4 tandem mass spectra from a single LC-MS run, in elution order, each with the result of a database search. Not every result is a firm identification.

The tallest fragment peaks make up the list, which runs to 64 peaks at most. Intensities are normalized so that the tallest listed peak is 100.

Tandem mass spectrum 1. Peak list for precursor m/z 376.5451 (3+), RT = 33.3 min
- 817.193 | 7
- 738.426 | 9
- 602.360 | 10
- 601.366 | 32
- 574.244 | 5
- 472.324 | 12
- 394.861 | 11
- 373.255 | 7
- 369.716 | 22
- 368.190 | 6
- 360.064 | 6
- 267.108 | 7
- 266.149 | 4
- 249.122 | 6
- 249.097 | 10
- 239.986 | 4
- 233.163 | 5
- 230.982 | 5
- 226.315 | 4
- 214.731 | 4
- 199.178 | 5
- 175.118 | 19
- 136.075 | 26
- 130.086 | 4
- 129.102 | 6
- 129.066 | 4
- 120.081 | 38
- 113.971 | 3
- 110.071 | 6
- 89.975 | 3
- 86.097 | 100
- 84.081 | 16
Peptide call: LFEHEVVVR (probable)
Precursor mass error: -0.0 ppm
Matched peaks: 86.097 (imm. L/I); 120.081 (imm. F); 601.366 (y5); 369.716 (y6(2+)); 175.118 (y1); 472.324 (y4); 249.097 (internal EH-H2O); 738.426 (y6); 373.255 (y3); 267.108 (internal EH); 110.071 (imm. H); 233.163 (a2)

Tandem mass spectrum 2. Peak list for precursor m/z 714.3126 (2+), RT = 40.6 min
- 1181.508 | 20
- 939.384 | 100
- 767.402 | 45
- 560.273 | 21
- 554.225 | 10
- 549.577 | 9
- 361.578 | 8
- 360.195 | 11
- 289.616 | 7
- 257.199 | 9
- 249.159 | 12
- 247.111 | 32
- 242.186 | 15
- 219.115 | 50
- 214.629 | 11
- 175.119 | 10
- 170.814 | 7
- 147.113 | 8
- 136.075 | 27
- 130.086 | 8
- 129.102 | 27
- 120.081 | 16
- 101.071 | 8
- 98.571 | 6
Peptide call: M[Oxidation]VLEPSC[Carbamidomethyl]DFEGK (likely)
Matched peaks: 939.384 (y8); 219.115 (a2); 247.111 (b2); 129.102 (y1-H2O); 1181.508 (y10); 120.081 (imm. F); 360.195 (b3); 130.086 (y1-NH3); 147.113 (y1)

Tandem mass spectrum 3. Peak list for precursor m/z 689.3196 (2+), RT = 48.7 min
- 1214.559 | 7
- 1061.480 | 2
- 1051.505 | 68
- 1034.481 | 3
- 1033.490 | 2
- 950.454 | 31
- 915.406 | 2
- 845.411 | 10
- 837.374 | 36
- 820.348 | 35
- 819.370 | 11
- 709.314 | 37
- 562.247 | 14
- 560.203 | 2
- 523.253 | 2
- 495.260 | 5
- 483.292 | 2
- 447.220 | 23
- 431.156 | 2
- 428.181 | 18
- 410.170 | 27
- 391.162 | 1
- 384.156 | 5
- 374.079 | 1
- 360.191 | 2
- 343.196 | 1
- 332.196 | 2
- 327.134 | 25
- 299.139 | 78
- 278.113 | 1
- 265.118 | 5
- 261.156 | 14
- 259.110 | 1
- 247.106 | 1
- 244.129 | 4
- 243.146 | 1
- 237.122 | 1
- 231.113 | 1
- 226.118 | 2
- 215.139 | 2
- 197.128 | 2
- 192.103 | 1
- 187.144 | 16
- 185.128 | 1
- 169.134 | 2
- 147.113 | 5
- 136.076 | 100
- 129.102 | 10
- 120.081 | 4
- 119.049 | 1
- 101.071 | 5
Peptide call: YYTIQFDGENK (confident)
Precursor mass error: -0.1 ppm
Matched peaks: 136.076 (imm. Y); 299.139 (a2); 1051.505 (y9); 709.314 (y6); 837.374 (y7); 820.348 (y7-NH3); 950.454 (y8); 410.170 (b3-H2O); 327.134 (b2); 447.220 (y4); 428.181 (b3); 187.144 (internal TI-CO); 562.247 (y5); 261.156 (y2); 819.370 (y7-H2O); 129.102 (y1-H2O); 1214.559 (y10); 147.113 (y1); 265.118 (internal YT); 101.071 (imm. Q); 244.129 (y2-NH3); 120.081 (imm. F); 1034.481 (y9-NH3); 215.139 (internal TI); 1033.490 (y9-H2O); 197.128 (internal TI-H2O); 523.253 (b4-H2O); 243.146 (y2-H2O); 391.162 (internal QFD); 247.106 (internal YT-H2O); 237.122 (internal YT-CO); 343.196 (internal TIQ)

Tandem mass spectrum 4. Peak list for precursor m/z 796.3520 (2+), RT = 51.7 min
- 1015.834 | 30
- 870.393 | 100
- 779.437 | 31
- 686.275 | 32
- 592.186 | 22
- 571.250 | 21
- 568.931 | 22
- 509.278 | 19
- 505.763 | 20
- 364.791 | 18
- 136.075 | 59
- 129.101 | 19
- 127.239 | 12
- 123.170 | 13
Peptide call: QSDYDIAIDYC[Carbamidomethyl]TK (probable)
Precursor mass error: +1.4 ppm
Matched peaks: 870.393 (y7); 136.075 (imm. Y); 686.275 (y5); 592.186 (b5-NH3); 571.250 (y4); 129.101 (y1-H2O)

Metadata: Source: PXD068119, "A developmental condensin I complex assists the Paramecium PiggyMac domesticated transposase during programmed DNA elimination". Source organism: Paramecium tetraurelia. Proteolysis: trypsin. What were the spectra measured on? timsTOF Pro 2.